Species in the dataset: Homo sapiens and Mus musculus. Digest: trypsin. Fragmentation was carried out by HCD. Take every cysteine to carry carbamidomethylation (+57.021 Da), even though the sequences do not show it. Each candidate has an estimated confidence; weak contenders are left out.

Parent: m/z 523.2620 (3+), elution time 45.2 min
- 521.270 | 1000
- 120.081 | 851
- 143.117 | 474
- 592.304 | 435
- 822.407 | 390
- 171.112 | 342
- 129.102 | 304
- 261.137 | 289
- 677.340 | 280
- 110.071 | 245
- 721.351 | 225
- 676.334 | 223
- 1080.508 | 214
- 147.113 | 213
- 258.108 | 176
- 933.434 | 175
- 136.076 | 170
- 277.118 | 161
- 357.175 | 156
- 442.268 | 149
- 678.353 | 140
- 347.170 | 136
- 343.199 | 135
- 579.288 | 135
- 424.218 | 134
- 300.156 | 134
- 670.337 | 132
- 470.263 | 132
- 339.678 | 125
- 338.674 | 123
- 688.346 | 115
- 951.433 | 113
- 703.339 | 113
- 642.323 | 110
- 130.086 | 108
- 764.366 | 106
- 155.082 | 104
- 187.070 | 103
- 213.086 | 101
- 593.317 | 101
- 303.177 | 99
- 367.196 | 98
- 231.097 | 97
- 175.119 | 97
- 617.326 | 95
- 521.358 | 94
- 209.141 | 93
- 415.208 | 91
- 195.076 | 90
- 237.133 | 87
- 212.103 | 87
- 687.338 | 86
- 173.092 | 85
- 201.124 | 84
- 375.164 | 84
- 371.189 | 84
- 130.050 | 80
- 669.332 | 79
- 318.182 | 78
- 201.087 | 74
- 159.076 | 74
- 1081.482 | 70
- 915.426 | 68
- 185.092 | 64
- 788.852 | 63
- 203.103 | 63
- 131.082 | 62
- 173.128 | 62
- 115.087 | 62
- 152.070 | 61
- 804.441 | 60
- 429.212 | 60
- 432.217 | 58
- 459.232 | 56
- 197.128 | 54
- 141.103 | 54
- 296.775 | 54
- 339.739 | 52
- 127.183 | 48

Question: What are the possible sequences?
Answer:
1. VAEGIFETEAPGGYK [0.90]

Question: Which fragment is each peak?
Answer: 120.081 (Imm-F) | 129.102 (y1-H2O) | 130.086 (y1-NH3) | 136.076 (Imm-Y) | 143.117 (a2) | 147.113 (y1) | 155.082 (int(PG)) | 159.076 (int(EG-CO)) | 171.112 (b2) | 173.092 (int(AE-CO)) | 187.070 (int(EG)) | 201.087 (int(AE)) | 203.103 (int(ET-CO)) | 212.103 (int(PGG)) | 213.086 (int(ET-H2O)) | 231.097 (int(ET)) | 258.108 (int(AEG)) | 261.137 (y5(2+)) | 277.118 (int(FE)) | 300.156 (b3) | 318.182 (int(GIF)) | 357.175 (b4) | 367.196 (y3) | 371.189 (int(AEGI)) | 375.164 (int(PGGY)) | 424.218 (y4) | 442.268 (a5) | 470.263 (b5) | 521.270 (y5) | 592.304 (y6) | 617.326 (b6) | 703.339 (y7-H2O) | 721.351 (y7) | 822.407 (y8) | 933.434 (y9-H2O) | 951.433 (y9) | 1080.508 (y10-H2O) | 1081.482 (y10-NH3)

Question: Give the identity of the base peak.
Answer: m/z 521.270 = y5; the last 5 residues (PGGYK), charge 1+.

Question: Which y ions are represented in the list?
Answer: y1, y3, y4, y5, y6, y7, y8 and y9.

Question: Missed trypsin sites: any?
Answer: Missed sites: 0.